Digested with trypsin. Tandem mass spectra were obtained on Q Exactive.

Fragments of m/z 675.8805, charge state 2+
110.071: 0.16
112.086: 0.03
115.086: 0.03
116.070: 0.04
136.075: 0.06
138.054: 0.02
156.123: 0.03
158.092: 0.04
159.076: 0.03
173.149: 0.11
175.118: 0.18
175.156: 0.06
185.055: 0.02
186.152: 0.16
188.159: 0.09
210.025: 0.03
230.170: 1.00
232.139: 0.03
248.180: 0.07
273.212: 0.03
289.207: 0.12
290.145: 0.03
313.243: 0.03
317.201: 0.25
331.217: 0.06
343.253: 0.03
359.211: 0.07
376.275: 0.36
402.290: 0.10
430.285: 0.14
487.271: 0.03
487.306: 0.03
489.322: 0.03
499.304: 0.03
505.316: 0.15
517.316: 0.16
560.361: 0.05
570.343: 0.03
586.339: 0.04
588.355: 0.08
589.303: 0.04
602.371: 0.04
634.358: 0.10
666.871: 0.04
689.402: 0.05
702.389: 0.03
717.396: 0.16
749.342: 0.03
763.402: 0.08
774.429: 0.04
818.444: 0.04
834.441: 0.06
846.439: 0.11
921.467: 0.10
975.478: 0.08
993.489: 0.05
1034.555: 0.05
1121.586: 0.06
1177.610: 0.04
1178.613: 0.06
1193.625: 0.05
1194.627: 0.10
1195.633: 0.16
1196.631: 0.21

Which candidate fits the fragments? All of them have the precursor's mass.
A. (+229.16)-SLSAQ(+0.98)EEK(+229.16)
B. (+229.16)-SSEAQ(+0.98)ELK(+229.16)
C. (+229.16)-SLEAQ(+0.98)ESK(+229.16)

A. b and y ions that find a matching peak: 14 for A, 4 for B and 6 for C.

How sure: 0.99
Fragment assignments:
* 230.170 = cleaved tag
* 289.207 = a1
* 317.201 = b1
* 376.275 = y1
* 402.290 = a2
* 430.285 = b2
* 487.306 = y2-18
* 489.322 = a3
* 499.304 = b3-18
* 505.316 = y2
* 517.316 = b3
* 560.361 = a4
* 570.343 = b4-18
* 588.355 = b4
* 634.358 = y3
* 666.871 = parent-18^2+
* 689.402 = a5
* 717.396 = b5
* 763.402 = y4
* 818.444 = a6
* 834.441 = y5
* 846.439 = b6
* 921.467 = y6
* 975.478 = b7
* 1034.555 = y7